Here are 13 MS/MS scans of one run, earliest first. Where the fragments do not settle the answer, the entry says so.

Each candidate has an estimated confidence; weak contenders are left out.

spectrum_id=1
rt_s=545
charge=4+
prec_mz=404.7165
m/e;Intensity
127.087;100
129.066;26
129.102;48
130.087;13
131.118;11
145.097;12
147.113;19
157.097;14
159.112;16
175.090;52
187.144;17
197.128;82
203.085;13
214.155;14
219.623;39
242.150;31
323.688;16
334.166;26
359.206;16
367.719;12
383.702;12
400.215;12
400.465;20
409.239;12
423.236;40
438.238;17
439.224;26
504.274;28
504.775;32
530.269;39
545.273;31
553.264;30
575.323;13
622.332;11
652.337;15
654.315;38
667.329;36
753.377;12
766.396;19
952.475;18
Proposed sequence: QIATLHAQVTDM(+31.99)KK
Match confidence: 0.90
Modified residues: dioxidation on M12 | Monoisotopic mass: 1614.8399 Da | Bonds covered: 9 of 13 | Measured neutral mass: 1614.837 Da | Residues the ladder does not order: Q1-I2, T4-L5, A7-Q8, M12-K13
Fragment annotation: 129.102 y1-H2O, 423.236 b8-H2O²⁺, 219.623 y3²⁺, 654.315 y5, 545.273 y9²⁺, 242.150 b2, 553.264 y4, 400.465 prec-NH3⁴⁺, 147.113 y1, 952.475 y8, 438.238 y3, 359.206 b7-H2O²⁺, 323.688 b6-H2O²⁺, 652.337 y11²⁺, 214.155 a2, 130.087 y1-NH3, 400.215 prec-H2O⁴⁺, 753.377 y6

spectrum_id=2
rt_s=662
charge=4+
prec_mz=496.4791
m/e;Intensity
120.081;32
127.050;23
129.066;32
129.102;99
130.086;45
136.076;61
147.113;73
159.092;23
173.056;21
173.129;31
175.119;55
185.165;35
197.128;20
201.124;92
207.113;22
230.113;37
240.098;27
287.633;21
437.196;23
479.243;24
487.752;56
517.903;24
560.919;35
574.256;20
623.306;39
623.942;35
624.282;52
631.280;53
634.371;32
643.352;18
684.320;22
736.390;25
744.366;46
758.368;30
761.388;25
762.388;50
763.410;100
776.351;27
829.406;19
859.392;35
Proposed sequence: IGDQW(+15.99)DKQHDLGHMMR
Match confidence: 0.65
Measured neutral mass: 1981.887 Da
Fragment annotation: 175.119 y1, 631.280 y5, 624.282 y15³⁺ M+1, 744.366 y6, 859.392 b7, 623.942 y15³⁺, 776.351 y12-H2O²⁺, 159.092 immonium W, 437.196 y3, 684.320 y11²⁺, 287.633 y4²⁺, 574.256 y4

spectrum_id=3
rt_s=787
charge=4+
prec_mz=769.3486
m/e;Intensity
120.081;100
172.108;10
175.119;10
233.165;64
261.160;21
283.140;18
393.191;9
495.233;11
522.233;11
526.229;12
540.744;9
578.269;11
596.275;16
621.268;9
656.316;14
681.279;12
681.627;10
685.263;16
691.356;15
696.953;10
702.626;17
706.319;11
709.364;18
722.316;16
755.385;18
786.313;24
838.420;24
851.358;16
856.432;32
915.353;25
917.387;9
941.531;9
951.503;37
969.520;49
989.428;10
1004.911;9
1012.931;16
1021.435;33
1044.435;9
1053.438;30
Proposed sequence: FLSNGHVTIPGQQDKDM(+15.99)FQETM(+31.99)EAFR
Match confidence: 0.20
Other candidates: FLSNGHVTIP(+15.99)GQQDKDMFQETM(+31.99)EAFR 0.15
The fragments leave the site open.
Measured neutral mass: 3073.365 Da
Fragment annotation (first sequence): 120.081 immonium F, 233.165 a2, 969.520 b9, 951.503 b9-H2O, 856.432 b8, 1053.438 y17²⁺, 838.420 b8-H2O, 261.160 b2, 755.385 b7, 283.140 internal PGQ, 702.626 y17³⁺, 656.316 b6, 526.229 internal PGQQD, 522.233 y8²⁺, 175.119 y1, 1044.435 y17-H2O²⁺, 1004.911 y16²⁺

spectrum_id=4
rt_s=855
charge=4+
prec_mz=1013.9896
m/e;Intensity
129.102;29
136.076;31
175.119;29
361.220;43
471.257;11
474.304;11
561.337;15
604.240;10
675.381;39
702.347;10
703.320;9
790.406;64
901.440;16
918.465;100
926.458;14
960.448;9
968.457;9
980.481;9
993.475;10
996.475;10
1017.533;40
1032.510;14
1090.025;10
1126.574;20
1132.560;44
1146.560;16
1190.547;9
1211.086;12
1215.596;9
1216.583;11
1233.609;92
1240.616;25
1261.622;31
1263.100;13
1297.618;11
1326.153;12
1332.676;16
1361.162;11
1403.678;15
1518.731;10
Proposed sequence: GDSPASSKPVSINYQTEIDKPSQM(+31.99)QVTDVQDNSISVR
Match confidence: 0.80
Measured neutral mass: 4051.929 Da
Fragment annotation: 918.465 y8, 1233.609 y11, 790.406 y7, 1132.560 y10, 361.220 y3, 1017.533 y9, 675.381 y6, 136.076 immonium Y, 175.119 y1, 1240.616 b13, 1126.574 b12, 1332.676 y12, 901.440 y8-NH3, 1146.560 y20²⁺, 561.337 y5, 1403.678 b14, 926.458 b10, 1032.510 y18²⁺, 1211.086 y21²⁺, 1216.583 y11-NH3, 471.257 internal PASSK, 474.304 y4, 1090.025 y19²⁺, 604.240 internal PSQM(+31.99)Q, 702.347 b14²⁺, 1215.596 b23²⁺, 968.457 y17²⁺

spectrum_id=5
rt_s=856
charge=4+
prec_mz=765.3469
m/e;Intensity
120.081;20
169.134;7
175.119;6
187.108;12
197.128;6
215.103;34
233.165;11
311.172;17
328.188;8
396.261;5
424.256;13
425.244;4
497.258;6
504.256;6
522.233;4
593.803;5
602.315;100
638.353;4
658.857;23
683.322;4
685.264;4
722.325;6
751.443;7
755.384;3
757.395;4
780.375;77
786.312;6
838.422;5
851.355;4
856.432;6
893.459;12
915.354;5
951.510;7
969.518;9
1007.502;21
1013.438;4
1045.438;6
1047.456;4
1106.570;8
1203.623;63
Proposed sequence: FLSNGHVTIPGQQDKDMFQETM(+31.99)EAM(+15.99)R
Match confidence: 0.40
Measured neutral mass: 3057.358 Da
Fragment annotation: 120.081 immonium F, 233.165 a2, 969.518 b9, 1106.570 b11-NH3, 951.510 b9-H2O, 786.312 y6, 856.432 b8, 1045.438 y17²⁺, 175.119 y1, 915.354 y7, 838.422 b8-H2O, 851.355 y7-CH4SO, 685.264 y5, 522.233 y4, 1013.438 y17-CH4SO²⁺, 755.384 b7

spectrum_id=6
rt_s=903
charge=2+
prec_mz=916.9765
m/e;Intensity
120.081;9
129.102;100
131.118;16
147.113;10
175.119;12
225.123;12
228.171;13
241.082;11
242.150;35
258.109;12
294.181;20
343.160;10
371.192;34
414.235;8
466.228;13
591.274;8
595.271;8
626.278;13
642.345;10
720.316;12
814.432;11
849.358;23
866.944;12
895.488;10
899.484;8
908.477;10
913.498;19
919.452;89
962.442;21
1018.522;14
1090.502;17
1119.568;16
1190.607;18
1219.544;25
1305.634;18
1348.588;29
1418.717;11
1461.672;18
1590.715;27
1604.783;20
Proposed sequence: VKGELDATVPNLEGDFK picked at isotope +1
Match confidence: 0.99
Modified residues: none | Monoisotopic mass: 1830.9363 Da | Bonds covered: 12 of 16 | Measured neutral mass: 1831.938 Da (M+1 peak) | Residues the ladder does not order: G3-E4, P10-L12, G14-D15
Fragment annotation: 129.102 y1-H2O, 919.452 y8, 1604.783 y15, 294.181 y2, 913.498 b9, 1305.634 y12, 1190.607 y11, 1119.568 y10, 1018.522 y9, 466.228 y4, 228.171 b2, 626.278 internal PNLEGD, 866.944 y16²⁺, 814.432 b8, 1418.717 y13, 147.113 y1, 642.345 b6, 895.488 b9-H2O, 120.081 immonium F, 595.271 y5, 414.235 b4

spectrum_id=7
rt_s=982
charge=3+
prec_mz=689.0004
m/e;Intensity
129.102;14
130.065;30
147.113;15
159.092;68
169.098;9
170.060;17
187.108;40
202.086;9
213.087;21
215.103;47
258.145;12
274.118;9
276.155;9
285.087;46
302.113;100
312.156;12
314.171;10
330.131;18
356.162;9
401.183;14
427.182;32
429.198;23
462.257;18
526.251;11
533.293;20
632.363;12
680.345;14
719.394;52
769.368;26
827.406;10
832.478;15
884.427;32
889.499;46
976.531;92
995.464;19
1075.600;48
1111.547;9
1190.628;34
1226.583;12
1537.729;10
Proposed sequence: VDVDVPDVDVQGPDW(+31.99)HLK
Match confidence: 0.80
Measured neutral mass: 2063.979 Da
Fragment annotation: 159.092 immonium W, 215.103 b2, 187.108 a2, 427.182 internal DVPD, 884.427 y7, 769.368 y13²⁺, 429.198 b4, 995.464 y8-NH3, 330.131 internal DVD, 147.113 y1, 129.102 y1-H2O, 1226.583 y10, 312.156 internal DVP, 526.251 internal PDVDV, 827.406 y6, 1537.729 y13, 314.171 b3, 1111.547 y9

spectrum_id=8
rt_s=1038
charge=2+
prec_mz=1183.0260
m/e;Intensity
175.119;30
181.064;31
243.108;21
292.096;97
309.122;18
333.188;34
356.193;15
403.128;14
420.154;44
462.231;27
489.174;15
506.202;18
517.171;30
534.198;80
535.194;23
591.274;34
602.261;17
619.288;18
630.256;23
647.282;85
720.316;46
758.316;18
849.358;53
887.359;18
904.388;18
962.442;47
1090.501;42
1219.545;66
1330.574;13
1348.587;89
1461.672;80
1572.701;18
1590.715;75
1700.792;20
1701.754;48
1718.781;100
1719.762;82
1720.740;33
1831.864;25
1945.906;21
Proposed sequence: M(+31.99)QQNIQELEEQLEEEESAR
Match confidence: 0.80
Measured neutral mass: 2364.037 Da
Fragment annotation: 1718.781 y14, 292.096 b2, 1348.587 y11, 647.282 b5, 534.198 b4, 1461.672 y12, 1590.715 y13, 1219.545 y10, 849.358 y7, 1701.754 y14-NH3, 962.442 y8, 720.316 y6, 420.154 b3, 1090.501 y9, 591.274 y5, 333.188 y3, 517.171 b4-NH3, 175.119 y1, 462.231 y4, 1831.864 y15, 630.256 b5-NH3, 243.108 internal QN, 1945.906 y16, 1572.701 y13-H2O, 887.359 b7-NH3, 619.288 a5, 506.202 a4, 904.388 b7, 758.316 b6-NH3, 356.193 internal QNI, 403.128 b3-NH3, 1330.574 y11-H2O

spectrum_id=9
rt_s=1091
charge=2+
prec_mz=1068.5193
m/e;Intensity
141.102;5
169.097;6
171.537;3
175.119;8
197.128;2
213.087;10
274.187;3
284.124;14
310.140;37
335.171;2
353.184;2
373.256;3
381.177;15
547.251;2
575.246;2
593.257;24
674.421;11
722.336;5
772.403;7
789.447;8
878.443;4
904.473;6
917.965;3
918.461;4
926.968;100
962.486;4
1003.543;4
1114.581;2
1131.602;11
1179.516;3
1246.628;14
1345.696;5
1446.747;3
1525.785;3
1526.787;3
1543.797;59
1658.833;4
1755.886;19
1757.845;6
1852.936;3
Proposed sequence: PDAPPDPTVDQVDDTSIVVR
Match confidence: 0.90
Modified residues: none | Monoisotopic mass: 2135.0382 Da | Bonds covered: 16 of 19 | Measured neutral mass: 2135.024 Da | Residues the ladder does not order: P1-D2, T15-I17
Fragment annotation: 926.968 y17²⁺, 1543.797 y14, 310.140 internal PPD, 593.257 b6, 1755.886 y16, 381.177 b4, 284.124 b3, 1246.628 y11, 674.421 y6, 1131.602 y10, 213.087 b2, 175.119 y1, 789.447 y7, 772.403 y14²⁺, 904.473 y8, 169.097 internal AP, 141.102 internal AP-CO, 1345.696 y12, 962.486 y18²⁺, 1003.543 y9, 918.461 y17-NH3²⁺, 878.443 y16²⁺, 1658.833 y15, 373.256 y3, 917.965 y17-H2O²⁺, 1526.787 y14-H2O M+1, 1446.747 y13, 274.187 y2, 1525.785 y14-H2O, 1852.936 y17, 575.246 b6-H2O, 353.184 a4, 1114.581 y10-NH3

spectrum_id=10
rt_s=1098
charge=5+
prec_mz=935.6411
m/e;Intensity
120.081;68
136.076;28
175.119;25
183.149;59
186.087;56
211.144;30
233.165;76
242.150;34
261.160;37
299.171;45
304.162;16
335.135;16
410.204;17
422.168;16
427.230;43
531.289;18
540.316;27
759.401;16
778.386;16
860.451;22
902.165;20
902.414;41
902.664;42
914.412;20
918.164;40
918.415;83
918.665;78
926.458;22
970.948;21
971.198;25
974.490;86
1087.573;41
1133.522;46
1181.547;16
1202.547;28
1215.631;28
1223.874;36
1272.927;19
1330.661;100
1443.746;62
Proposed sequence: FLSNGYIPIP(+15.99)GQQDKDNFQETM(+31.99)EAMHIMGFSHEEILSMLK
Match confidence: 0.25
Measured neutral mass: 4673.169 Da
Fragment annotation: 233.165 a2, 120.081 immonium F, 1133.522 y19²⁺, 261.160 b2, 1223.874 y31³⁺, 136.076 immonium Y, 422.168 internal SNGY, 335.135 internal NGY, 778.386 b7-NH3

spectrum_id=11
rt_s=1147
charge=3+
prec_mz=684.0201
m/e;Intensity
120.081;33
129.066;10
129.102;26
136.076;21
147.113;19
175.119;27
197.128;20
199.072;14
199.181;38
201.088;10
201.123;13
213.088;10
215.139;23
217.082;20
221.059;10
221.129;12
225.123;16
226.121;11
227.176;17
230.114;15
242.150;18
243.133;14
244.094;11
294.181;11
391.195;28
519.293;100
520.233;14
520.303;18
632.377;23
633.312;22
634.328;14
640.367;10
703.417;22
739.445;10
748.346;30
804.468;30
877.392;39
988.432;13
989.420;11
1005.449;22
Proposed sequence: IIGLDQVAGM(+31.99)SETALPGAFK
Match confidence: 0.40
Measured neutral mass: 2049.038 Da
Fragment annotation: 519.293 y5, 199.181 a2, 120.081 immonium F, 804.468 y8, 129.102 y1-H2O, 632.377 y6, 703.417 y7, 147.113 y1, 227.176 b2, 294.181 y2, 226.121 internal PGA, 640.367 b6

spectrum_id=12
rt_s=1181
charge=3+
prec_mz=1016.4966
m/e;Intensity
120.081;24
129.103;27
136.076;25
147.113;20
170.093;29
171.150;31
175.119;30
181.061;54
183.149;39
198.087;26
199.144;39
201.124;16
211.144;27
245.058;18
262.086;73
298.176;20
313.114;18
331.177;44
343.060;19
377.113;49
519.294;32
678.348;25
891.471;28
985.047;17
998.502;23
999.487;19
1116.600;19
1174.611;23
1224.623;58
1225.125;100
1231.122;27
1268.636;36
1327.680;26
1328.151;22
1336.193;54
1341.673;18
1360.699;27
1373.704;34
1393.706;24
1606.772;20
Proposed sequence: NM(+15.99)DPLNDNIATLLHQSSDKFVSELW(+15.99)K
Match confidence: 0.40
Measured neutral mass: 3046.468 Da
Fragment annotation: 262.086 b2, 1336.193 y23²⁺, 377.113 b3, 331.177 y2-H2O, 129.103 y1-H2O, 1231.122 y21²⁺, 198.087 b2-CH4SO, 1327.680 y23-NH3²⁺, 678.348 y5, 1393.706 y24²⁺, 120.081 immonium F, 147.113 y1, 245.058 b2-NH3, 1341.673 y11, 313.114 b3-CH4SO

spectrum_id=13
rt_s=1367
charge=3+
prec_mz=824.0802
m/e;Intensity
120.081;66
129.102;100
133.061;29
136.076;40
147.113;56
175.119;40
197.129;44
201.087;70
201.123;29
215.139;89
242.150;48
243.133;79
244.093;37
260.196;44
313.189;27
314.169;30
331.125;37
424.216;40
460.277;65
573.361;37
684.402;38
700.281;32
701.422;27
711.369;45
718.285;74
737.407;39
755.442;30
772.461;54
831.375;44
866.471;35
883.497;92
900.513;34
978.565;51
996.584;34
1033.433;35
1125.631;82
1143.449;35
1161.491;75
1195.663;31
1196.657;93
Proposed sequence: LEGDSTDLSDQIAELQ(-17.03)AQIAELK
Match confidence: 0.70
Measured neutral mass: 2469.219 Da
Fragment annotation: 129.102 y1-H2O, 1196.657 y11, 883.497 y8, 215.139 a2, 1125.631 y10, 243.133 b2, 1161.491 b11, 718.285 b7, 201.087 internal AE, 460.277 y4, 147.113 y1, 772.461 y7, 978.565 y9-H2O, 242.150 internal QI, 831.375 b8, 260.196 y2, 424.216 internal LQ(-17.03)AQ, 684.402 y6-NH3, 331.125 internal SDQ, 244.093 internal DQ, 573.361 y5, 866.471 y8-NH3, 1033.433 b10, 996.584 y9, 700.281 b7-H2O, 314.169 internal IAE, 755.442 y7-NH3, 201.123 internal LS, 313.189 internal QIA, 701.422 y6

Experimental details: Sample conditions: strain: H9c2. The digesting enzyme was trypsin. Peptide fragmentation: HCD.